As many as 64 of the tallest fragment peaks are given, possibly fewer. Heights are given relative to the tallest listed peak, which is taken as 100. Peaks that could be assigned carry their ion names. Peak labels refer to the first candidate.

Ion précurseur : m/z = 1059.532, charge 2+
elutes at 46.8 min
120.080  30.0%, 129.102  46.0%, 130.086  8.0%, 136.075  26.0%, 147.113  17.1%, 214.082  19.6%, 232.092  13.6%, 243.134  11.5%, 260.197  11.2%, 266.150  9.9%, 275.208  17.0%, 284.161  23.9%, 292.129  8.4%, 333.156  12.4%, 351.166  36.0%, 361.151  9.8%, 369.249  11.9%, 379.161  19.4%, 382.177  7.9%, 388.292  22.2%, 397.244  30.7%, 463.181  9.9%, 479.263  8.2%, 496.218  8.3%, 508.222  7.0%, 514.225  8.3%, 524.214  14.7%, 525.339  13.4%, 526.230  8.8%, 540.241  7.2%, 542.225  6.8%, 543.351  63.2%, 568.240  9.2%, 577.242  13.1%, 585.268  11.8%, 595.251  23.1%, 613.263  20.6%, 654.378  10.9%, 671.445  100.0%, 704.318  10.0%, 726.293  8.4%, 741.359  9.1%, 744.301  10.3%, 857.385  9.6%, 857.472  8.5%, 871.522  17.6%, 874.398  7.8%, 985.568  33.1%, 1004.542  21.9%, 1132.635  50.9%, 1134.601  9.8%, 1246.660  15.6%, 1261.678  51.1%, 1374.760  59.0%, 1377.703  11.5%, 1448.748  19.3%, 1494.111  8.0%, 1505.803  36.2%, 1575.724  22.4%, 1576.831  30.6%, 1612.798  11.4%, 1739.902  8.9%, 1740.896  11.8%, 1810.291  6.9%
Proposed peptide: unidentified

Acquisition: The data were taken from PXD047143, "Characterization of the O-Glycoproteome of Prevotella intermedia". Material from Prevotella intermedia ATCC 25611 = DSM 20706 was analysed. Sample conditions: strain: ATCC 25611. Protease for the digest: trypsin. MS instrument: Orbitrap Fusion Lumos.